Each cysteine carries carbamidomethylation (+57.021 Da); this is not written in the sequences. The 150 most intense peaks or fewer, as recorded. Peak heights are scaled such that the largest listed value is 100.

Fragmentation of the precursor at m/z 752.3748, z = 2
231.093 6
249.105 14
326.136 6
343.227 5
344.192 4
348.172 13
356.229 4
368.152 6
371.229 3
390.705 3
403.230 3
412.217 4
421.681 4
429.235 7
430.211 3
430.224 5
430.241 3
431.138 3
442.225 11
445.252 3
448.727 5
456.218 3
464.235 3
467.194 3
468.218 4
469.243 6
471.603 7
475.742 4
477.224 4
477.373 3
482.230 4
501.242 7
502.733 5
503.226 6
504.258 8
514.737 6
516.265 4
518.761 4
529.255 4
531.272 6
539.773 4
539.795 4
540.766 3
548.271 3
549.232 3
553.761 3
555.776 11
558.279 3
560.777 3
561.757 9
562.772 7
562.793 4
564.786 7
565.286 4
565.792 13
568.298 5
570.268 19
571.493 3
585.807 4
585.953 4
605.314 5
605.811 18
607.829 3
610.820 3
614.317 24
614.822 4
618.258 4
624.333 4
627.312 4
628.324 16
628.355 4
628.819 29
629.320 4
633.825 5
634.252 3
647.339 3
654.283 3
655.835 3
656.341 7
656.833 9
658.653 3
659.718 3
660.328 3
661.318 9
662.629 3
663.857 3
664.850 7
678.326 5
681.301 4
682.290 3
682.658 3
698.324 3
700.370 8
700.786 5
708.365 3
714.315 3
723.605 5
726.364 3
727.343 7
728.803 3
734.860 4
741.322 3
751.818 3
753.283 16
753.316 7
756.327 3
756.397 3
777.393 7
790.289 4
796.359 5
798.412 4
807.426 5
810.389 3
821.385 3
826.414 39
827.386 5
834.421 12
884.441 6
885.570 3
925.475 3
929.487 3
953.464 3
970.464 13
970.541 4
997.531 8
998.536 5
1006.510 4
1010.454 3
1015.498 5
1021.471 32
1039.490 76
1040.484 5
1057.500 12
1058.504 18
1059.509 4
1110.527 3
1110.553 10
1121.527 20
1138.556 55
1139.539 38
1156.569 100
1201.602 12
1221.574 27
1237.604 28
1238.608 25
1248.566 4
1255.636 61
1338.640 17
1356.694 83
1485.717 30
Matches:
- KQGGQGNGVGSSVVTE | 0.99
Modifications: none; Calculated monoisotopic mass: 1502.7325 Da; Error: +1.7 ppm; Matched intensity: 47%; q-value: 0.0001; Measured neutral mass: 1502.735 Da; Cleavage: one end was not made by the enzyme
Assigned peaks: [(1156.57, "b13"), (1356.69, "b15"), (1039.49, "b12-H2O"), (1255.64, "b14"), (1138.56, "b13-H2O"), (826.41, "b9"), (1139.54, "b13-NH3"), (1237.60, "b14-H2O"), (1238.61, "b14-H2O M+1"), (570.27, "b13-NH3++"), (628.32, "b14++"), (249.11, "y2"), (970.46, "b11"), (348.17, "y3"), (834.42, "y9"), (1057.50, "b12"), (442.23, "b10++"), (777.39, "y8"), (429.24, "y4-H2O"), (727.34, "b8"), (231.09, "y2-H2O"), (678.33, "y7"), (477.22, "b11-NH3++"), (529.26, "b12++"), (482.23, "b5-NH3"), (516.27, "y5-H2O"), (430.24, "y4-H2O M+1"), (660.33, "y7-H2O")]

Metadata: organism=Caulobacter vibrioides NA1000. The sample: strain: NA1000; medium: PYE. The digesting enzyme was trypsin. MS/MS acquired on timsTOF Pro.